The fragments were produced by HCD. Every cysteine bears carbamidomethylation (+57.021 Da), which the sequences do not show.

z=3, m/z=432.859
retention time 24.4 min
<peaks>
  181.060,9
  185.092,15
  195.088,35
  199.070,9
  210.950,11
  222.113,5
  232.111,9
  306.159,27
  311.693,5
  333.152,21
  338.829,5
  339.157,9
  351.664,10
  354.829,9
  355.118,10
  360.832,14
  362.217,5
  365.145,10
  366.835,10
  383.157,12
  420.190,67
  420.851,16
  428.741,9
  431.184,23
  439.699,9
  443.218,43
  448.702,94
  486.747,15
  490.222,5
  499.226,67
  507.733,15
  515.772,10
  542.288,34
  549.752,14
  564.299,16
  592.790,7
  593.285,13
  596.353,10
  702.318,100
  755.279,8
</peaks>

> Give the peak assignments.
306.16: y2 | 443.22: y3 | 222.11: y3(2+) | 542.29: y4 | 702.32: y5 | 351.66: y5(2+) | 420.19: y6(2+) | 448.70: y7(2+) | 499.23: y8(2+) | 333.15: y8(3+) | 549.75: y9(2+) | 366.84: y9(3+) | 199.07: b2 | 755.28: b7 | 490.22: y8-H2O(2+) | 181.06: b2-H2O | 383.16: b4-H2O | 195.09: GH internal | 355.12: GHC internal

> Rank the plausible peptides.
[Gln->pyro-Glu]-QSTTGHCVHMR
Assignment confidence: 99%